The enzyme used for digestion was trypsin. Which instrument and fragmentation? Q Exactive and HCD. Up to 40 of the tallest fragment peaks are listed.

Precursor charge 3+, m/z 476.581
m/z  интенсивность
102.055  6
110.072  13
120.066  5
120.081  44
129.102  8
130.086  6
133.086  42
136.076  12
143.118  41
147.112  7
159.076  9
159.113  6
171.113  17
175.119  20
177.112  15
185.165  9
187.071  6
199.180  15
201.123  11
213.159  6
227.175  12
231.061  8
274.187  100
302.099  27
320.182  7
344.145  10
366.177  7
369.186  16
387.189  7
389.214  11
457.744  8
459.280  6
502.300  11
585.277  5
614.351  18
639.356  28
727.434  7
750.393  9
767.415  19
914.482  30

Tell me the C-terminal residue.
R = arginine.

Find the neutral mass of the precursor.
1426.721 Da = 3 × (m/z − 1.00728).

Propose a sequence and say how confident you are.
1. VADDIFQHIDVR | 0.99

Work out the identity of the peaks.
110.07	imm(H)
120.08	imm(F)
143.12	a2
159.08	AD-CO internal
171.11	b2
175.12	y1
187.07	AD internal
231.06	DD internal
274.19	y2
302.10	ADD internal
320.18	y5 2+
344.15	DDI internal
366.18	HID internal
389.21	y3
457.74	y7 2+
502.30	y4
639.36	y5
750.39	y6-NH3
767.42	y6
914.48	y7